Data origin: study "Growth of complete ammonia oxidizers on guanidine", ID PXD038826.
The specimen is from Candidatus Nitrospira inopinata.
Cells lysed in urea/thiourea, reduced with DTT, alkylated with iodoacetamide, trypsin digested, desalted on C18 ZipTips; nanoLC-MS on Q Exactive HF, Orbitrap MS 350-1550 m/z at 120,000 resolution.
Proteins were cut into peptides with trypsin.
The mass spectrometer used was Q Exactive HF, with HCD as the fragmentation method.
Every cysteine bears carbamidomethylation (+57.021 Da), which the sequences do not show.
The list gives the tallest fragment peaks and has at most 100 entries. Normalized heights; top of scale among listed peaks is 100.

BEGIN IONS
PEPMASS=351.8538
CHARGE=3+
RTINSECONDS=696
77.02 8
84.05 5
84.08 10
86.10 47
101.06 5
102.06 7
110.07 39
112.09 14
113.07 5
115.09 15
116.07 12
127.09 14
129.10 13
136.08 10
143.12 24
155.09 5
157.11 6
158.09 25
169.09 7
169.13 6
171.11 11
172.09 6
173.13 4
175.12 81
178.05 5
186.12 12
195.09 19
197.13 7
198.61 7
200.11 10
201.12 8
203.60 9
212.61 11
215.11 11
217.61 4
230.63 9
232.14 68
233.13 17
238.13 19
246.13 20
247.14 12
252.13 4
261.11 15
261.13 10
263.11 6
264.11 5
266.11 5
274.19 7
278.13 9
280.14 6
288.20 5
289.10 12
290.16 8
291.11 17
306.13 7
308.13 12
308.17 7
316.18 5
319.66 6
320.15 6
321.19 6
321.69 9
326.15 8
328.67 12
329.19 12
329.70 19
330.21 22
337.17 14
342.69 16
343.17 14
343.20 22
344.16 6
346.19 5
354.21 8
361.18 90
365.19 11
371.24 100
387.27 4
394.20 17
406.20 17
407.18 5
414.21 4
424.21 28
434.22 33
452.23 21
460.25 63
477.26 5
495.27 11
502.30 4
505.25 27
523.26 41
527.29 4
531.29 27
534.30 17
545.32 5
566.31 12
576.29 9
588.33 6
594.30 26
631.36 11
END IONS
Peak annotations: 175.12 = y1+ +R, 232.14 = y2+ +G, 361.18 = y3+ +E, 460.25 = y4+ +V, 230.63 = y4++, 531.29 = y5+ +A, 195.09 = b2+ +HG, 308.17 = b3+ +L, 365.19 = b4+ +G, 452.23 = b5+ +S, 523.26 = b6+ +A, 594.30 = b7+ +A, 157.11 = y1-H2O+, 158.09 = y1-NH3+, 215.11 = y2-NH3+, 343.17 = y3-H2O+, 344.16 = y3-NH3+, 172.09 = y3-H2O++, 290.16 = b3-H2O+, 434.22 = b5-H2O+, 217.61 = b5-H2O++, 505.25 = b6-H2O+, 576.29 = b7-H2O+, 495.27 = a6+, 566.31 = a7+, 143.12 = int. GL-CO, 171.11 = int. GL, 84.05 = imm(E-H2O), 86.10 = imm(L/I), 102.06 = imm(E), 110.07 = imm(H), 112.09 = imm(R-NH3)
Best match: HGLGSAAVEGR (confidence 0.99)
Modifications: none; Elemental formula: C43H72N16O15; Error: +3.1 ppm; Share of listed intensity explained: 50%; Backbone bonds with an ion: 9 of 10; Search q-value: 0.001; Protein match: Kelch repeat type 1-containing protein (NITINOP_2079, A0A0S4KX81); Residues: 314-324; Protein's organism: Candidatus Nitrospira; Precursor neutral mass: 1052.540 Da